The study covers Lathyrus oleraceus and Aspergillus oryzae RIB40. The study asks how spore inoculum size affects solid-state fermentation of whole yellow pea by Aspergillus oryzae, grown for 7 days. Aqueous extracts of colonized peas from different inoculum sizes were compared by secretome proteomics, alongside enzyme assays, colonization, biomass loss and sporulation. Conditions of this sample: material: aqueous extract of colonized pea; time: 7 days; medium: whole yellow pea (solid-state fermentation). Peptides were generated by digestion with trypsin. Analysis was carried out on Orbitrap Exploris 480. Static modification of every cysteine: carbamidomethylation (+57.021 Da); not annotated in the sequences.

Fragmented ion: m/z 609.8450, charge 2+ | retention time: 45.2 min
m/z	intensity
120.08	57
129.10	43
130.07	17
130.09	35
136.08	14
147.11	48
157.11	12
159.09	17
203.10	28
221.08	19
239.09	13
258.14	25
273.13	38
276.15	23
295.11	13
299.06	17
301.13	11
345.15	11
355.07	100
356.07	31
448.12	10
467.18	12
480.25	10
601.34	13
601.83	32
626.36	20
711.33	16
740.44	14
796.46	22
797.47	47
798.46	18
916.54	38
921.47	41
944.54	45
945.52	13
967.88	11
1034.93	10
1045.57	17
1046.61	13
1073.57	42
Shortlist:
1) RQIVELGFEK	confident
Modified residues: none; Formula: C55H91N15O16; Calculated monoisotopic mass: 1217.6768 Da; Backbone bonds with an ion: 5 of 9; Precursor neutral mass: 1217.675 Da; Order not fixed by the main ion series: R1-E5
Annotation:
| m/z | ion |
|---|---|
| 147.11 | y1 |
| 276.15 | y2 |
| 480.25 | y4 |
| 626.36 | b5 |
| 796.46 | b7 |
| 129.10 | y1-H2O |
| 130.09 | y1-NH3 |
| 258.14 | y2-H2O |
| 1045.57 | y9-NH3 |
| 601.34 | parent-NH3^2 |
| 120.08 | imm. F |